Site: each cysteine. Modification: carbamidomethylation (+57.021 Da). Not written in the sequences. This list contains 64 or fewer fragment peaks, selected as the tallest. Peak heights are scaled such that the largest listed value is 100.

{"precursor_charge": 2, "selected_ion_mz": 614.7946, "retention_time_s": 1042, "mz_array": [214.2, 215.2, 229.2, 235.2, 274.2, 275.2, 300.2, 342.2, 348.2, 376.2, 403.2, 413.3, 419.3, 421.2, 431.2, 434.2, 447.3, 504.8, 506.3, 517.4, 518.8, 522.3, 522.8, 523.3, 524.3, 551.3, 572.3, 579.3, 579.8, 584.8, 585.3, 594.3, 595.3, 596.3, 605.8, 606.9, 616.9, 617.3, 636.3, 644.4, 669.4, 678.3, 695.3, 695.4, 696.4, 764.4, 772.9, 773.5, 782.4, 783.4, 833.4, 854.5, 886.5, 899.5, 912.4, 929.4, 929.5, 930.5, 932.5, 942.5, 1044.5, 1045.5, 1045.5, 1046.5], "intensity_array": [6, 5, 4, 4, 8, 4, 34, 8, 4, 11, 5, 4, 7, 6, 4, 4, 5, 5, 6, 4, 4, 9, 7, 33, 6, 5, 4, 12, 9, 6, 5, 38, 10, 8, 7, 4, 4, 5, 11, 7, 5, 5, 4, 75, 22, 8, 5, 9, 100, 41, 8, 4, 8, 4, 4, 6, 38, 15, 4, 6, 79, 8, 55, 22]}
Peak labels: {"376.2": "y3 +NDK", "523.3": "y4 +F", "594.3": "y5 +A", "695.4": "y6 +T", "348.2": "y6 2+", "782.4": "y7 +S", "929.5": "y8 +F", "1044.5": "y9 +D", "522.8": "y9 2+", "579.3": "y10 2+ +I", "300.2": "b3 +AID", "447.3": "b4 +F", "764.4": "y7-H2O", "912.4": "y8-NH3", "617.3": "b6-H2O", "419.3": "a4", "605.8": "precursor-H2O 2+", "524.3": "y4 13C", "595.3": "y5 13C", "696.4": "y6 13C", "783.4": "y7 13C", "930.5": "y8 13C", "1045.5": "y9 13C"}
Suggested sequence: AIDFSTAFNDK
Estimated confidence: very strong, 99%
Formula: C55H81N13O19
Explained intensity: 65%
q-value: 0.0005
Residues the ladder does not order: N9-K11

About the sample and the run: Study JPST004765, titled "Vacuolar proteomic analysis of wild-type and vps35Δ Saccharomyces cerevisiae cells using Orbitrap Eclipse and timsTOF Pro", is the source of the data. Organism of origin: Saccharomyces cerevisiae. Vacuoles isolated from stationary-phase yeast cells; label-free LC-MS/MS acquired on Orbitrap Eclipse and timsTOF Pro for cross-validation. Recorded for this sample: strain: BY4741; material: isolated vacuoles; genotype: vps35 deletion; time: stationary phase. The enzyme used for digestion was trypsin. Fragment masses are of low resolution, good to about 0.5 m/z.